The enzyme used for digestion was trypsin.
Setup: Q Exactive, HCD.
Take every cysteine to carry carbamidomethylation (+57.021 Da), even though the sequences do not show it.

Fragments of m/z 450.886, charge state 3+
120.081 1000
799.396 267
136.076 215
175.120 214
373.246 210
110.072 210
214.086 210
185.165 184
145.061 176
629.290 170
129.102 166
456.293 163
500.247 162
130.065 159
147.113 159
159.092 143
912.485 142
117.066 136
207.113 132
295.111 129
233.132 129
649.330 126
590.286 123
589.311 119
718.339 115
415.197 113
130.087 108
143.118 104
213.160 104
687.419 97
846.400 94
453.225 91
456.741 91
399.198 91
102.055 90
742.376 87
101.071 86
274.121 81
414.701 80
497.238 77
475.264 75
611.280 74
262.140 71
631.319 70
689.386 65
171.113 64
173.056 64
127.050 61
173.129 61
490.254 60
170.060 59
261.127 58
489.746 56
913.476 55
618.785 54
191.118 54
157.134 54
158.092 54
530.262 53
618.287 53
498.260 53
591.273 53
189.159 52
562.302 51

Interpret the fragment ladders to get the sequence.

Charge 3+ and m/z 450.886 put the neutral mass of the precursor at 1349.636 Da.

Here is the y series, read from the C-terminus and starting from water plus a proton (19.018):
y1 147.113: +128.095 = K
y2 262.140: +115.027 = D
y3 399.198: +137.058 = H
y4 500.247: +101.049 = T
y5 629.290: +129.043 = E
y6 742.376: +113.086 = L/I
y7 799.396: +57.020 = G
y8 912.485: +113.089 = L/I
Delta mass, final y ion to intact peptide (MH+): 438.16 = a gap of unknown composition

Putting the steps together: [438.16]LGLETHDK. This is not a full sequence. L is written for L/I.

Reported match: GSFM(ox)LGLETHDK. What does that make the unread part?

Gap 438.16 -> GSFM(ox) (438.157)
Calculated mass 1349.629 Da; observed 1349.636 Da.

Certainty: 99%
Peak identities: 147.113 -> y1, 262.140 -> y2, 399.198 -> y3, 500.247 -> y4, 629.290 -> y5, 742.376 -> y6, 799.396 -> y7, 912.485 -> y8, 456.741 -> y8^2+, 530.262 -> y9^2+, 145.061 -> b2, 129.102 -> y1-H2O, 130.087 -> y1-NH3, 611.280 -> y5-H2O, 498.260 -> y9-CH4SO^2+, 127.050 -> b2-H2O, 274.121 -> b3-H2O, 117.066 -> a2, 143.118 -> int LG-CO, 171.113 -> int LG, 233.132 -> int M(ox)L-CO, 261.127 -> int M(ox)L, 295.111 -> int FM(ox), 102.055 -> imm(E), 110.072 -> imm(H), 120.081 -> imm(F)